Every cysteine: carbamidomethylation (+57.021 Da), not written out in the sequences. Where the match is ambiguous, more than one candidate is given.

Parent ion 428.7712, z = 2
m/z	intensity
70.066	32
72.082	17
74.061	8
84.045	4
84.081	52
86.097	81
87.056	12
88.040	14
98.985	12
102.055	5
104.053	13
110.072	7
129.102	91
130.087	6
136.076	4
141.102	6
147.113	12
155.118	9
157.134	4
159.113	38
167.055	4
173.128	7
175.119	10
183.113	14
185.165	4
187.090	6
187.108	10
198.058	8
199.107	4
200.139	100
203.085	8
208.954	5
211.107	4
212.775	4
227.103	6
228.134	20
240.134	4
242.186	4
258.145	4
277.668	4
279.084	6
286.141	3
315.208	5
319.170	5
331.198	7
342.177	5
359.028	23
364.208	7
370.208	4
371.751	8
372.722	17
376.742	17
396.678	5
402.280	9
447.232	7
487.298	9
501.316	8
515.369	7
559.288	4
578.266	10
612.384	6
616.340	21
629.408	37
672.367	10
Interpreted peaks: [(147.113, "y_1 +K"), (402.280, "y_3 +VR"), (515.369, "y_4 +I"), (629.408, "y_5 +N"), (315.208, "y_5 2+"), (371.751, "y_6 2+ +I"), (228.134, "b_2 +NI"), (342.177, "b_3 +N"), (129.102, "y_1-H2O"), (130.087, "y_1-NH3"), (612.384, "y_5-NH3"), (211.107, "b_2-NH3"), (87.056, "a_1"), (200.139, "a_2"), (72.082, "imm. V"), (84.081, "imm. K-NH3"), (86.097, "imm. L/I")]
Rank 1: NINIVRK (confident)
PTMs: none; Molecular formula: C37H69N13O10; Calculated mass: 855.5290 Da; Mass error: -1.4 ppm; Bond coverage: 5 of 6; Protein: Aconitate hydratase, mitochondrial (Aco2, Q99KI0); Residues: 51-57; Order not shown by the fragments: V5-R6

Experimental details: The sample was sourced from Mus musculus. Tissue proteins run briefly into an SDS-PAGE gel, single band excised, trypsin digested; label-free shotgun LC-MS/MS on a Q Exactive HF; Mascot search against mouse SwissProt. Digestion was done with trypsin. Setup: Q Exactive HF, HCD.